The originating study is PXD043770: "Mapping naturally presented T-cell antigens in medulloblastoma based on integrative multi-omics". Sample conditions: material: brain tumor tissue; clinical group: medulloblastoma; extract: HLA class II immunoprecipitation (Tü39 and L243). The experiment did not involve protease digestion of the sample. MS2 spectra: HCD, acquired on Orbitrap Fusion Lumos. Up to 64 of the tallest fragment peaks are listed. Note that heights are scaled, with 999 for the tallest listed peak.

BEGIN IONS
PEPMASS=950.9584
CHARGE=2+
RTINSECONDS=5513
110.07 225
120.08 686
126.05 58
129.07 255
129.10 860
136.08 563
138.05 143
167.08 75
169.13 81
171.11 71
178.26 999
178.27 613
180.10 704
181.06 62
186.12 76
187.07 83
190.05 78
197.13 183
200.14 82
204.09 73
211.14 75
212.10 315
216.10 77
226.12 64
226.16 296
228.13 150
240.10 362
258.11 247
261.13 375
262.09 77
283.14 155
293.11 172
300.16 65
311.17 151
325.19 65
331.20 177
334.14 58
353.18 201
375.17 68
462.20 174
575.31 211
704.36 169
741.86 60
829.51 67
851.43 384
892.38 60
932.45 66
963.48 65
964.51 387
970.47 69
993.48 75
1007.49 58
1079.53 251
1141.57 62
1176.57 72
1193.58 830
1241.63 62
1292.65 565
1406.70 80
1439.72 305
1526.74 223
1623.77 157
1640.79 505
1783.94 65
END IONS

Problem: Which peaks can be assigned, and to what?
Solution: {"120.08": "imm F", "197.13": "b2-CH4SO", "261.13": "b2", "311.17": "b3-CH4SO", "375.17": "b3", "462.20": "b4", "575.31": "y5", "704.36": "y6", "741.86": "b12++", "851.43": "y7", "964.51": "y8", "1079.53": "y9", "1193.58": "y10", "1292.65": "y11", "1439.72": "y12", "1526.74": "y13", "1623.77": "y14-NH3", "1640.79": "y14"}

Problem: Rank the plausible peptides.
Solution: IM[Oxidation]NSFVNDIFERIASE
Conf.: near certain

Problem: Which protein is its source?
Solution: Histone H2B type 3-B (H2BC26, Q8N257), residues 62 to 77; it is shared, with other genes numbering 1.